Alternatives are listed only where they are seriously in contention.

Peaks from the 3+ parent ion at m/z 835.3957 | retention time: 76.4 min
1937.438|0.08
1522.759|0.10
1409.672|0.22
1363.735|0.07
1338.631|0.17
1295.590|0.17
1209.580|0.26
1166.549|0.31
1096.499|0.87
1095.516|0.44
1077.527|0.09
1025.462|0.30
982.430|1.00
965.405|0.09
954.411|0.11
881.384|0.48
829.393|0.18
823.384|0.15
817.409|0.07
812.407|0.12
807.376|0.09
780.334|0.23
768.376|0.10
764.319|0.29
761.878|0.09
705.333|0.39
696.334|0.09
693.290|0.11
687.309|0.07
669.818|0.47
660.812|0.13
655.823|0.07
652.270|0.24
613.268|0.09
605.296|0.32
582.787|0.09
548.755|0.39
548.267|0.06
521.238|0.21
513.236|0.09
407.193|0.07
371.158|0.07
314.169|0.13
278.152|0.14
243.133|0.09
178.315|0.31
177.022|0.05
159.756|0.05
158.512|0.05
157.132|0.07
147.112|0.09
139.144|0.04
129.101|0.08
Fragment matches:
147.112,y(1)
278.152,y(2)
407.193,y(3)
521.238,y(4)
652.270,y(5)
780.334,y(6)
881.384,y(7)
982.430,y(8)
1095.516,y(9)
548.267,y(9)++
1166.549,y(10)
1295.590,y(11)
954.411,b(11)
1025.462,b(12)
513.236,b(12)++
1096.499,b(13)
548.755,b(13)++
1209.580,b(14)
605.296,b(14)++
1338.631,b(15)
669.818,b(15)++
1409.672,b(16)
705.333,b(16)++
1522.759,b(17)
761.878,b(17)++
812.407,b(18)++
129.101,y(1)-H2O
965.405,y(8)-NH3
660.812,b(15)-H2O++
696.334,b(16)-H2O++
829.393,prec-H2O+++
243.133,internal-LE
314.169,internal-ALE
Suggested sequence: SSSAAGAHVDAAALEALTTQMNEMK
How sure: confident
PTMs: none | Molecular formula: C102H170N30O39S2 | Theoretical neutral mass: 2503.1683 Da | Backbone bonds with an ion: 14 of 24

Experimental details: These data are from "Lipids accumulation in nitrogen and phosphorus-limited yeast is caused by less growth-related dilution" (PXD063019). The study covers Yarrowia lipolytica and Rhodotorula toruloides. Sample details: strain: IFO0880; material: cells; method: label-free data-dependent acquisition, Orbitrap Fusion Lumos. The protease here was trypsin. Spectra were acquired by HCD fragmentation.